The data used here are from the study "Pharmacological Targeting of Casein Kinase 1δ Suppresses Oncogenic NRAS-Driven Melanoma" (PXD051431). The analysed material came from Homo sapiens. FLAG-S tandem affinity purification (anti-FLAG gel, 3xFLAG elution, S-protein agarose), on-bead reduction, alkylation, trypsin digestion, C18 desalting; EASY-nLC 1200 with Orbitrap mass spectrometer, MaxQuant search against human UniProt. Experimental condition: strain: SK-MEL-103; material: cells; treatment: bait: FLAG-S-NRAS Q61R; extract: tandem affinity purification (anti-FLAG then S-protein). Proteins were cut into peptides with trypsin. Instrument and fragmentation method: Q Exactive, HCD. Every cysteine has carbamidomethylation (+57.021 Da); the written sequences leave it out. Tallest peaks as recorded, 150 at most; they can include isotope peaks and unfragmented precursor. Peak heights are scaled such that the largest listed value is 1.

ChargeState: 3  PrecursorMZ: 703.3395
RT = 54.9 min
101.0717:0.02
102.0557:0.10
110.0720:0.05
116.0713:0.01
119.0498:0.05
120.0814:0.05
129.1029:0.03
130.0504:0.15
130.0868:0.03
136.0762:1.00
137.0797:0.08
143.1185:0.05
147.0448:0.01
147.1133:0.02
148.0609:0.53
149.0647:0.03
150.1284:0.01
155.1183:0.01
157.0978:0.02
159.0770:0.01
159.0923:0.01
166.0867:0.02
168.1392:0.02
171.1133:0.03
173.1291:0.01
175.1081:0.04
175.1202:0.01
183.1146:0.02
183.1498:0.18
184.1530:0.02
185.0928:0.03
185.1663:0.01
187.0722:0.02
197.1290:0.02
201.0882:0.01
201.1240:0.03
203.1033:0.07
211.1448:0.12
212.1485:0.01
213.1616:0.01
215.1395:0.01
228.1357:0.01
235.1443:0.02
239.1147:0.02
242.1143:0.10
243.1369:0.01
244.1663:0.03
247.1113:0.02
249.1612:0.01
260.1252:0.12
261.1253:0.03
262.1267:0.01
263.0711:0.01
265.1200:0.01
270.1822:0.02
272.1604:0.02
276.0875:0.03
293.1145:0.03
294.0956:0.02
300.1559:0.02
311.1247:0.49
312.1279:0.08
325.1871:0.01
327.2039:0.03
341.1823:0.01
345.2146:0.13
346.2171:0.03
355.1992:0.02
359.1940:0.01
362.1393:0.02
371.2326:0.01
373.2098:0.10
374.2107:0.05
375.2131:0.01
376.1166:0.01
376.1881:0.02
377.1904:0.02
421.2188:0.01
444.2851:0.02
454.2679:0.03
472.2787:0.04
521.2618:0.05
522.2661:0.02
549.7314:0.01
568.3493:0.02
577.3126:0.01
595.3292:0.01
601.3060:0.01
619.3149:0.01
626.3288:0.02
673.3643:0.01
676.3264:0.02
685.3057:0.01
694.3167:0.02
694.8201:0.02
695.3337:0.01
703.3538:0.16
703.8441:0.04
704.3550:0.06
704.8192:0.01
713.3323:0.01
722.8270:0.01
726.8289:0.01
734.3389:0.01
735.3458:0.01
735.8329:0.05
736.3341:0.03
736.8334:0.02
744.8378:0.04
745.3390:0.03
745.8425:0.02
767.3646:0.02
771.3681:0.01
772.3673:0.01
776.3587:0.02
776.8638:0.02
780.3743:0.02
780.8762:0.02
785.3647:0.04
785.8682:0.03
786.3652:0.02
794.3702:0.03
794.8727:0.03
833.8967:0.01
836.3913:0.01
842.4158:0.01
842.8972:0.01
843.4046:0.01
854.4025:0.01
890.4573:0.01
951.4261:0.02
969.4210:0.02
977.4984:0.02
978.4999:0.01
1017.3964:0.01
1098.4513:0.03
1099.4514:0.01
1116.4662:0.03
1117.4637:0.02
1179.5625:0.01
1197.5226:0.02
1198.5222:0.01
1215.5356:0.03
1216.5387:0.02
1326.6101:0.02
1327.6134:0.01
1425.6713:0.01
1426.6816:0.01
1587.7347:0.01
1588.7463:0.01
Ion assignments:
y1 +E	148.0609
y2 +Y	311.1247
y4 +PI	521.2618
b2 +TT	203.1033
b3 +G	260.1252
b4 +I	373.2098
b5 +V	472.2787
b6 +M[+15.9949]	619.3149
b7 +D	734.3389
b14++	694.3167
b15++ +T	744.8378
b16 +V	1587.7347
b16++	794.3702
b17++ +P	842.8972
y1-H2O	130.0504
y2-H2O	293.1145
b2-H2O	185.0928
b3-H2O	242.1143
b4-H2O	355.1992
b5-H2O	454.2679
b6-H2O	601.3060
b14-H2O++	685.3057
b15-H2O++	735.8329
b16-H2O++	785.3647
b17-H2O++	833.8967
a2	175.1081
a4	345.2146
a5	444.2851
int GV-CO	129.1029
int GI-CO	143.1185
int GV	157.0978
int TG	159.0770
int GI	171.1133
int VT-CO	173.1291
int VT-H2O	183.1146
int PI-CO	183.1498
int IV-CO	185.1663
int VP	197.1290
int VT	201.1240
int PI	211.1448
int IV	213.1616
int TH	239.1147
int VM[+15.9949]	247.1113
int M[+15.9949]D	263.0711
int GIV	270.1822
int TGI	272.1604
int VM[+15.9949]D	362.1393
int TGIV	371.2326
int PIY	374.2107
E immonium	102.0557
H immonium	110.0720
Y immonium	136.0762
Y immonium M+1	137.0797
y1 M+1	149.0647
int PI-CO M+1	184.1530
int PI M+1	212.1485
y2 M+1	312.1279
a4 M+1	346.2171
int PIY M+1	375.2131
y4 M+1	522.2661
b14++ M+1	694.8201
b15-H2O++ M+1	736.3341
b15-H2O++ M+2	736.8334
b15++ M+1	745.3390
b15++ M+2	745.8425
b16-H2O++ M+1	785.8682
b16-H2O++ M+2	786.3652
b16++ M+1	794.8727
b17++ M+1	843.4046
b16 M+1	1588.7463
Candidate: TTGIVM[+15.9949]DSGDGVTHTVPIYE (near certain)
Formula: C90H142N22O34S; Monoisotopic mass: 2106.9780 Da; Precursor error: +8.9 ppm; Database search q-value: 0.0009; Observed mass: 2106.997 Da; Order not shown by the fragments: S8-H14